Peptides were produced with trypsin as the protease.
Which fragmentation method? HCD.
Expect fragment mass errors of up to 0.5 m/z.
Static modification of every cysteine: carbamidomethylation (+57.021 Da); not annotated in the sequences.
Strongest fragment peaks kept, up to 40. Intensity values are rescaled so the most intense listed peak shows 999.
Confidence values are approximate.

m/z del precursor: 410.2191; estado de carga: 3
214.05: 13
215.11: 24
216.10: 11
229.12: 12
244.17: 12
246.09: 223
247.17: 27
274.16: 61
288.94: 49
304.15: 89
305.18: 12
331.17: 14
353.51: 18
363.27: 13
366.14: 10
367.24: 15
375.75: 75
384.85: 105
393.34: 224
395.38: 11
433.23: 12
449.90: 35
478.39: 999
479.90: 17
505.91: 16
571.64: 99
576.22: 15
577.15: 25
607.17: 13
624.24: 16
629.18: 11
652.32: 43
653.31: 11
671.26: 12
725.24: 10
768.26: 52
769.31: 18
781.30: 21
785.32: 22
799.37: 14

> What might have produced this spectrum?
- SWGIPVREER (99%)

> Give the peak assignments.
246.09 = a2, 274.16 = b2, 304.15 = y2, 393.34 = y6++, 449.90 = y7++, 478.39 = y8++, 571.64 = y9++, 785.32 = y6

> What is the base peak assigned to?
The annotation at m/z 478.39 is y8++, which stands for the last 8 residues (GIPVREER), charge 2+.

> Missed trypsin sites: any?
1: after R7.